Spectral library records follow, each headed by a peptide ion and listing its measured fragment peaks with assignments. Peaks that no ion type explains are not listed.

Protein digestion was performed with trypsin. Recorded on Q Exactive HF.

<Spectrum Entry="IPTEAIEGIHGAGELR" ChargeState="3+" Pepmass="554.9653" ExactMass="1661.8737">
<mass_to_charge>110.071 171.112 175.118 181.096 183.148 199.107 211.144 231.096 288.202 302.133 370.195 399.185 455.246 517.269 519.769 545.299 576.312 602.324 611.828 676.348 726.873 739.382 909.485 1038.528</mass_to_charge>
<I>416 421 351 193 204 279 148 226 452 245 463 164 193 651 201 160 379 999 552 594 726 691 415 585</I>
<ion>"imm. H" "internal-GI" "y1+" "internal-PT-H2O" "a2+" "internal-PT" "b2+" "internal-TE" "y2+" "internal-TEA" "y7++" "internal-PTEA" "y9++" "y15+++" "y10++" "y5+" "y11++" "y6+" "y12++" "y13++" "y14++" "y7+" "y9+" "y10+"</ion>
</Spectrum>
Match probability: 0.99

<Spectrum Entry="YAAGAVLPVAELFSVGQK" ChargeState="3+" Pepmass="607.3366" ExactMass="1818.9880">
<mass_to_charge>120.081 136.075 147.112 169.133 197.128 207.112 235.107 268.166 314.169 332.193 518.292 533.271 646.353 665.359 778.449 978.523 1174.644</mass_to_charge>
<I>999 852 174 625 238 316 363 186 186 198 319 211 339 720 232 701 250</I>
<ion>"imm. F" "imm. Y" "y1+" "internal-PV-CO" "internal-PV" "a2+" "b2+" "internal-PVA" "internal-AEL" "y3+" "y5+" "b6+" "b7+" "y6+" "y7+" "y9+" "y11+"</ion>
</Spectrum>
Match probability: 0.99

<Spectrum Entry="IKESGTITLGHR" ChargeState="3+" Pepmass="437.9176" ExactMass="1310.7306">
<mass_to_charge>158.092 175.119 187.144 195.087 215.139 241.645 292.169 312.178 352.173 369.199 371.229 471.263 482.283 526.778 535.783 583.331 598.318 599.831 616.330 696.415 729.414 854.486 941.515</mass_to_charge>
<I>65 370 186 63 94 97 125 99 68 883 52 54 726 67 53 999 173 148 281 180 92 108 118</I>
<ion>"y1-NH3+" "y1+" "internal-TI-CO" "internal-GH" "internal-TI" "y4++" "y5++" "y2+" "y3-NH3+" "y3+" "b3+" "y9++" "y4+" "y10-H2O++" "y10++" "y5+" "b6-H2O+" "y11++" "b6+" "y6+" "b7+" "y8+" "y9+"</ion>
</Spectrum>
Match probability: 0.99

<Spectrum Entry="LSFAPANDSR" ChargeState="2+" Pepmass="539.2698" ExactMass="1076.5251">
<mass_to_charge>120.081 141.102 158.092 169.097 173.128 175.119 183.113 191.118 201.123 207.113 219.112 235.107 262.151 306.145 330.158 330.181 348.192 398.166 491.219 562.258 642.283 659.309 730.347 877.414 964.445</mass_to_charge>
<I>698 52 57 65 249 148 27 116 194 76 29 95 339 30 413 328 69 29 72 74 30 999 258 209 126</I>
<ion>"imm. F" "internal-AP-CO" "y1-NH3+" "internal-AP" "a2+" "y1+" "b2-H2O+" "internal-FA-CO" "b2+" "internal-SF-CO" "internal-FA" "internal-SF" "y2+" "internal-SFA" "y6++" "b3-H2O+" "b3+" "internal-PAND" "y4+" "y5+" "y6-NH3+" "y6+" "y7+" "y8+" "y9+"</ion>
</Spectrum>
Match probability: 0.99

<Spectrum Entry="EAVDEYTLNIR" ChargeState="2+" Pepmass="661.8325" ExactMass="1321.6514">
<mass_to_charge>136.075 143.118 171.112 173.092 175.118 183.076 201.086 215.102 215.138 245.076 286.138 288.202 402.245 442.262 515.328 616.376 779.439 908.479 1023.512 1122.574</mass_to_charge>
<I>282 224 221 440 685 107 896 119 210 347 235 112 105 166 265 750 827 459 999 309</I>
<ion>"imm. Y" "internal-AV-CO" "internal-AV" "a2+" "y1+" "b2-H2O+" "b2+" "internal-VD" "internal-TL" "internal-DE" "internal-AVD" "y2+" "y3+" "internal-TLNI" "y4+" "y5+" "y6+" "y7+" "y8+" "y9+"</ion>
</Spectrum>
Match probability: 0.99